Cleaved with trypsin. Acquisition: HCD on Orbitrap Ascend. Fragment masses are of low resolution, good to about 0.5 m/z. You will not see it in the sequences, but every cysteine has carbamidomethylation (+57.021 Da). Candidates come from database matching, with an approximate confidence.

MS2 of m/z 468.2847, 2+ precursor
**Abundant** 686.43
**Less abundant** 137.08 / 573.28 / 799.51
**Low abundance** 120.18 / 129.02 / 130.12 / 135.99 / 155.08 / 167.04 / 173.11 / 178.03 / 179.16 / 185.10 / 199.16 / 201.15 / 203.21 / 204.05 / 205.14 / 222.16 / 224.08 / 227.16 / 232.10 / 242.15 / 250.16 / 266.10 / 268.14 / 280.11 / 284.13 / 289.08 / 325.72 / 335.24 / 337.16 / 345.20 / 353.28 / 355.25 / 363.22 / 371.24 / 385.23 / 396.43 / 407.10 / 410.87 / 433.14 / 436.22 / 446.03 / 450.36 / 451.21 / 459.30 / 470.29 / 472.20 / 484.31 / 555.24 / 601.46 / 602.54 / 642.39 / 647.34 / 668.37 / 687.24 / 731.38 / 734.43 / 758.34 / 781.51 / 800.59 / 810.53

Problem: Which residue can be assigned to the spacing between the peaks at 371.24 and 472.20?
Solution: A difference of 100.96 is observed; it matches threonine (T), residue mass 101.05.

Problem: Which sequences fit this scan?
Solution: K(+8.01)ILTTEGR(+10.01) - confident

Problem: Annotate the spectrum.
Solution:
mz,ion
185.10,y1+
222.16,a2+
232.10,b2-H2O+
242.15,y2+
250.16,b2+
335.24,a3+
345.20,b3-H2O+
363.22,b3+
371.24,y3+
459.30,precursor-H2O++
472.20,y4+
555.24,y5-H2O+
573.28,y5+
668.37,y6-H2O+
686.43,y6+
687.24,y6+ iso1
734.43,b7-NH3+
781.51,y7-H2O+
799.51,y7+
800.59,y7+ iso1

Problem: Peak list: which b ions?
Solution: b2 and b3.